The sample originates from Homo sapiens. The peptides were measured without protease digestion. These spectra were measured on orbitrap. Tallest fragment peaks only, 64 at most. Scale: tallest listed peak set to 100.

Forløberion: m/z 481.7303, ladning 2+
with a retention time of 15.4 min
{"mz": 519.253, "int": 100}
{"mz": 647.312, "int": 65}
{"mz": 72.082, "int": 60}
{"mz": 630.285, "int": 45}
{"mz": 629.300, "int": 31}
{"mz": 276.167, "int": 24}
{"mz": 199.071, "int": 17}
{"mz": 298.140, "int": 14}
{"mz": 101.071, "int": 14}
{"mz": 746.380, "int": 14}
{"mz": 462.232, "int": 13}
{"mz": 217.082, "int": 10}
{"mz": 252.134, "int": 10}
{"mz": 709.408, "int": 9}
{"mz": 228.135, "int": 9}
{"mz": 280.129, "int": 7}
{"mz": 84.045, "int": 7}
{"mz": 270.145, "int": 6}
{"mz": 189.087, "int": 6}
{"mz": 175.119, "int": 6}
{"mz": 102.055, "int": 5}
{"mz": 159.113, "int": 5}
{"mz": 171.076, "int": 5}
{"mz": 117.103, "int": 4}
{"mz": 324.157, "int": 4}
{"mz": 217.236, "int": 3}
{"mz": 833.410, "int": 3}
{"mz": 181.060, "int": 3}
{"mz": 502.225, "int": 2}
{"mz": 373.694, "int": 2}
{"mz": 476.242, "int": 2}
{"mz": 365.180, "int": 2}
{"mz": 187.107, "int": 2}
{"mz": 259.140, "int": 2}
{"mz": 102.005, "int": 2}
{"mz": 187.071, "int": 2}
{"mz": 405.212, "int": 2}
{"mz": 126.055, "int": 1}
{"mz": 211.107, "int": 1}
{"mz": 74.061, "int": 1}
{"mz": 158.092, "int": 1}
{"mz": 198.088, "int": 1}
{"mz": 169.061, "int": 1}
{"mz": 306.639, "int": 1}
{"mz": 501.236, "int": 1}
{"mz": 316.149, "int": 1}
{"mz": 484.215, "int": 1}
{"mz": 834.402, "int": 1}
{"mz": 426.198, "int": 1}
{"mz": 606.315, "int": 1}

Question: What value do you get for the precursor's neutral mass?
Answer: 961.446 Da, calculated as (m/z − 1.00728) × 2.

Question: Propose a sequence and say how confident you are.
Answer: ESVQGGETR
Probability: 0.99

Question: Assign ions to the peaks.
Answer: 175.119 [y1+], 276.167 [y2+], 405.212 [y3+], 462.232 [y4+], 519.253 [y5+], 647.312 [y6+], 324.157 [y6++], 746.380 [y7+], 373.694 [y7++], 833.410 [y8+], 217.082 [b2+], 316.149 [b3+], 501.236 [b5+], 158.092 [y1-NH3+], 259.140 [y2-NH3+], 502.225 [y5-NH3+], 629.300 [y6-H2O+], 630.285 [y6-NH3+], 365.180 [y7-NH3++], 199.071 [b2-H2O+], 298.140 [b3-H2O+], 426.198 [b4-H2O+], 102.055 [a1+], 189.087 [a2+], 159.113 [int. SV-CO], 169.061 [int. GE-H2O], 187.071 [int. GE], 187.107 [int. SV], 228.135 [int. VQ], 72.082 [Imm-V], 74.061 [Imm-T], 84.045 [Imm-E-H2O], 101.071 [Imm-Q]

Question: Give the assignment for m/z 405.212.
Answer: Identity of m/z 405.212: y3+ - the last 3 residues (ETR), charge 1+.

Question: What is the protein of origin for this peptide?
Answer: E3 ubiquitin-protein ligase RNF14 (RNF14, Q9UBS8), residues 29 to 37.

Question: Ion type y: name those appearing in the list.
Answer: y1, y2, y3, y4, y5, y6, y7 and y8.

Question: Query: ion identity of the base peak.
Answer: m/z 519.253 is identified as y5+, representing the last 5 residues (GGETR), charge 1+.